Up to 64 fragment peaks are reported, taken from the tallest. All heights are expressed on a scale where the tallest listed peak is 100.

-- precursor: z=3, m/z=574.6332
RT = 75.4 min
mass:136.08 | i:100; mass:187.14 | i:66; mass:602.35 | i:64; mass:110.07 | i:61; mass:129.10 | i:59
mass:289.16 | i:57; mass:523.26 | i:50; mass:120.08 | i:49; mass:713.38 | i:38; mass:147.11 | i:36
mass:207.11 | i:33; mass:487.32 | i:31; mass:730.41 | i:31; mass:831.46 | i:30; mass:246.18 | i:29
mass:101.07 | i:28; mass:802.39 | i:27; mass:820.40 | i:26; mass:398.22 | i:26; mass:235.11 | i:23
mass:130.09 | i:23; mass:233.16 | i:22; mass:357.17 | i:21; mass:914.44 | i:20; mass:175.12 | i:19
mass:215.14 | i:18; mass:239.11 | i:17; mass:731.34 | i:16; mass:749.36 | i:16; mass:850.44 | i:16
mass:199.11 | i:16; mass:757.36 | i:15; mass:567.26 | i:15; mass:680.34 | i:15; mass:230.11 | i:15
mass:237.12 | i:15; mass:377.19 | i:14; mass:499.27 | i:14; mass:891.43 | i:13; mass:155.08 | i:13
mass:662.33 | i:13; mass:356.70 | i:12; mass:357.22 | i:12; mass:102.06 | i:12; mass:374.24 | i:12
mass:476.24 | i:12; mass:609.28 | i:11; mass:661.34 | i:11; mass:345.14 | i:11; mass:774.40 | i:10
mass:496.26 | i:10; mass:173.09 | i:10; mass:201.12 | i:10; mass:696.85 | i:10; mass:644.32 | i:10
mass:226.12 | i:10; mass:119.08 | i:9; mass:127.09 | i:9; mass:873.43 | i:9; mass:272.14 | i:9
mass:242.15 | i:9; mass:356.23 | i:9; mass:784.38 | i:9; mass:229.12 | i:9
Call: FLHTYSAATQDLQVK
Estimated confidence: 99%
Precursor mass error: -0.4 ppm
Intensity explained: 62%
Protein match: GPI ethanolamine phosphate transferase 3, catalytic subunit (Pigo, Q9JJI6)
Species: Mus musculus
Precursor neutral mass: 1720.878 Da
Order not shown by the fragments: F1-H3
Peak identities:
101.07: imm(Q)
110.07: imm(H)
120.08: imm(F)
129.10: y(1)-H2O
130.09: y(1)-NH3
136.08: imm(Y)
147.11: y(1)
155.08: internal AT-H2O
173.09: internal AT
201.12: internal DL-CO
229.12: internal DL
230.11: internal TQ
233.16: a(2)
239.11: internal HT
242.15: internal LQ
246.18: y(2)
345.14: internal TQD
356.23: y(3)-H2O
356.70: y(6)-H2O^2
374.24: y(3)
398.22: b(3)
487.32: y(4)
499.27: b(4)
602.35: y(5)
609.28: b(11)-H2O^2
644.32: b(5)-H2O
662.33: b(5)
713.38: y(6)-NH3
730.41: y(6)
749.36: b(6)
802.39: b(7)-H2O
820.40: b(7)
831.46: y(7)
873.43: b(8)-H2O
891.43: b(8)

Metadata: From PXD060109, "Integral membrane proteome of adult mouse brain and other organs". Organism: Mus musculus. The sample: genotype: wild type; material: kidney; extract: integral membrane fraction (carbonate-extracted); time: adult. Proteolysis: trypsin.